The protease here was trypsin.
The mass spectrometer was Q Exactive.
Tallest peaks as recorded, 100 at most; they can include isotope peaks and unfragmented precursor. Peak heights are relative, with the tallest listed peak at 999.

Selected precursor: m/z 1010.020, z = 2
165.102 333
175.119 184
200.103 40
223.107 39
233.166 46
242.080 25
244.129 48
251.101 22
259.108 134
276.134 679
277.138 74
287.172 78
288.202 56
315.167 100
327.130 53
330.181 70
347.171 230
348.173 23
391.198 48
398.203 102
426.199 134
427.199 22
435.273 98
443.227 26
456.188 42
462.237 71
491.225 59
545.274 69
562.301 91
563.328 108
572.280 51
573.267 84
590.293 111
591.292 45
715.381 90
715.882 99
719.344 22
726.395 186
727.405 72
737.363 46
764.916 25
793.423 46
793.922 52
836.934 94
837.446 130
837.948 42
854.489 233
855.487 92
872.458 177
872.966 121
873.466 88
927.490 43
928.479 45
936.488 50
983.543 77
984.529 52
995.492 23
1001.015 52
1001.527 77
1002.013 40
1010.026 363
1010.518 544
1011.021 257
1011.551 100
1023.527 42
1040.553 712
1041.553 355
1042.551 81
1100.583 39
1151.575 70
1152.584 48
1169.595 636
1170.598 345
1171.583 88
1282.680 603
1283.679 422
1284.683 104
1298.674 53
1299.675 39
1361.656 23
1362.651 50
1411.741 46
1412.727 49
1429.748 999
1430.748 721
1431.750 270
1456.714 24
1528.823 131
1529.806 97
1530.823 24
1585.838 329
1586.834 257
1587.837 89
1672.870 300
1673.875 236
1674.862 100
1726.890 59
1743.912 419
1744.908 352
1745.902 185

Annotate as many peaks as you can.
| m/z | ion |
|---|---|
| 175.119 | y1 +R |
| 288.202 | y2 +L |
| 435.273 | y3 +F |
| 563.328 | y4 +Q |
| 726.395 | y5 +Y |
| 854.489 | y6 +K |
| 1040.553 | y8 +GE |
| 1169.595 | y9 +E |
| 1282.680 | y10 +L |
| 1429.748 | y11 +F |
| 715.381 | y11^2 |
| 1528.823 | y12 +V |
| 764.916 | y12^2 |
| 1585.838 | y13 +G |
| 793.423 | y13^2 |
| 1672.870 | y14 +S |
| 836.934 | y14^2 |
| 1743.912 | y15 +A |
| 872.458 | y15^2 |
| 936.488 | y16^2 +Q |
| 276.134 | b2 +FQ |
| 347.171 | b3 +A |
| 491.225 | b5 +SG |
| 590.293 | b6 +V |
| 737.363 | b7 +F |
| 1456.714 | b13 |
| 1023.527 | y8-NH3 |
| 1151.575 | y9-H2O |
| 1411.741 | y11-H2O |
| 1412.727 | y11-NH3 |
| 1726.890 | y15-NH3 |
| 927.490 | y16-H2O^2 |
| 259.108 | b2-NH3 |
| 572.280 | b6-H2O |
| 573.267 | b6-NH3 |
| 562.301 | a6 |
| 1001.015 | precursor-H2O^2 |
| 1010.026 | precursor^2 |
| 200.103 | QA internal |
| 244.129 | SGV internal |
| 315.167 | GEK internal |
| 391.198 | SGVF internal |
| 277.138 | b2 M+1 |
| 348.173 | b3 M+1 |
| 591.292 | b6 M+1 |
| 715.882 | y11^2 M+1 |
| 727.405 | y5 M+1 |
| 793.922 | y13^2 M+1 |
| 855.487 | y6 M+1 |
| 872.966 | y15^2 M+1 |
| 873.466 | y15^2 M+2 |
| 1041.553 | y8 M+1 |
| 1042.551 | y8 M+2 |
| 1152.584 | y9-H2O M+1 |
| 1170.598 | y9 M+1 |
| 1283.679 | y10 M+1 |
| 1284.683 | y10 M+2 |
| 1430.748 | y11 M+1 |
| 1431.750 | y11 M+2 |
| 1586.834 | y13 M+1 |
| 1587.837 | y13 M+2 |
| 1673.875 | y14 M+1 |
| 1744.908 | y15 M+1 |
| 1745.902 | y15 M+2 |

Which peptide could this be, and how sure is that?
FQASGVFLEGEKYQFLR (99%)

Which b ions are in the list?
b2, b3, b5, b6, b7 and b13.